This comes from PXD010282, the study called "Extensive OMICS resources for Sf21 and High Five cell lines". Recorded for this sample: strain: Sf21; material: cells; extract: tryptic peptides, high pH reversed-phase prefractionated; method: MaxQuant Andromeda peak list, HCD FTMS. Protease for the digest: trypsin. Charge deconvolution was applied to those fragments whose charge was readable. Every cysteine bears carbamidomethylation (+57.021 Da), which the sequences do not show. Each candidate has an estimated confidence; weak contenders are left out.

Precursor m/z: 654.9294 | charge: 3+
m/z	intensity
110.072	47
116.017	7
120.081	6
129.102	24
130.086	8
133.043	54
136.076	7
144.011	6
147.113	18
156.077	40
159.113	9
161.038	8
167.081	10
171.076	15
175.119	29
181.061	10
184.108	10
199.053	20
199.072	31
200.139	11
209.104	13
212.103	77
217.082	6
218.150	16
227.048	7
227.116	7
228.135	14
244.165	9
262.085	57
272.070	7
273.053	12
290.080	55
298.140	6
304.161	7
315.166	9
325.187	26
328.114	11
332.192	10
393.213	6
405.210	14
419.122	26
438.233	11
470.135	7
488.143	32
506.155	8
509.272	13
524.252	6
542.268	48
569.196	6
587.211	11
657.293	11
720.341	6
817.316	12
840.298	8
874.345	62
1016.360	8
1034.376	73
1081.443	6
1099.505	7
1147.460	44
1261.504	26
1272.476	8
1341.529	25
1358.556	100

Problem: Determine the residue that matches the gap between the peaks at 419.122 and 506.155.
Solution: Observed 87.033, residue mass 87.032, matched to serine (S).

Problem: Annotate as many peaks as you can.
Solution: y1 +R (175.119), y2 +E (304.161), y3 +T (405.210), y4 +H (542.268), y5 +D (657.293), y7 +GC (874.345), y8 +C (1034.376), y9 +L (1147.460), y10 +N (1261.504), y11 +P (1358.556), b2 +CE (290.080), b3 +E (419.122), b4 +S (506.155), y4-H2O (524.252), y8-H2O (1016.360), y11-NH3 (1341.529), b2-H2O (272.070), b4-H2O (488.143), b5-H2O (587.211), a1 (133.043), a2 (262.085), internal-PN-CO (184.108), internal-ES-H2O (199.072), internal-NL-CO (200.139), internal-PN (212.103), internal-ES (217.082), internal-NL (228.135), internal-PNL (325.187), imm(H) (110.072)

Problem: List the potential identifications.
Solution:
1) CEESVPNLCGCDHTER 0.99